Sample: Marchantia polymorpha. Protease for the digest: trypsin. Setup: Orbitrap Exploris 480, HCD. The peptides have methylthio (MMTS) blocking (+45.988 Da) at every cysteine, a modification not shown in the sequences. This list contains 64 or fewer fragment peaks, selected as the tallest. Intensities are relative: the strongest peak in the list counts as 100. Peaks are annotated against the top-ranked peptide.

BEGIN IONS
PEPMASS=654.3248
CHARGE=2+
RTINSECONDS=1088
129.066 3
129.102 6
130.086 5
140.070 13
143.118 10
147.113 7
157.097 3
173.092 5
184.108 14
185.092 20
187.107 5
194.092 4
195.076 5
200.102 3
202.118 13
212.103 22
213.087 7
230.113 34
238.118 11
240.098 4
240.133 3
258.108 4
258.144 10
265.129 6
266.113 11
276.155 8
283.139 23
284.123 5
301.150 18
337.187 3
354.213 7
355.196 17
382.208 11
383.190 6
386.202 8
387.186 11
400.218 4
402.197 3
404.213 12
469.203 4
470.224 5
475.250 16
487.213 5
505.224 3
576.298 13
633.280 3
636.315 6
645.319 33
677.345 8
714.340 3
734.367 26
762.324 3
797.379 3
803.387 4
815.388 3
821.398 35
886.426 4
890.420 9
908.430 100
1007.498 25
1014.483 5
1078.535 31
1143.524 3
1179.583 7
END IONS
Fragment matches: y1 (147.113) | y2 (276.155) | y3 (404.213) | y4 (475.250) | y5 (576.298) | y6 (677.345) | y7 (734.367) | y8 (821.398) | y9 (908.430) | y10 (1007.498) | y11 (1078.535) | y12 (1179.583) | b2 (230.113) | b3 (301.150) | b4 (400.218) | y1-H2O (129.102) | y1-NH3 (130.086) | y2-H2O (258.144) | y3-H2O (386.202) | y3-NH3 (387.186) | y8-H2O (803.387) | y8-H2O^2 (402.197) | y9-H2O (890.420) | b2-H2O (212.103) | b2-NH3 (213.087) | b3-H2O (283.139) | b3-NH3 (284.123) | b4-H2O (382.208) | b4-NH3 (383.190) | b5-NH3 (470.224) | b8-H2O (714.340) | b9-H2O (815.388) | b10-H2O (886.426) | b11-H2O (1014.483) | b12-H2O (1143.524) | a2 (202.118) | precursor-H2O^2 (645.319) | int(TA) (173.092) | int(VS) (187.107) | int(AQ) (200.102) | int(QE-H2O) (240.098) | int(QE) (258.108)
Suggested sequence: QTAVSSGTTAQEK [99%]
Elemental formula: C52H90N16O23
Theoretical neutral mass: 1306.6365 Da
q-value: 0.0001
Precursor neutral mass: 1306.635 Da
Stretches of unproven order: none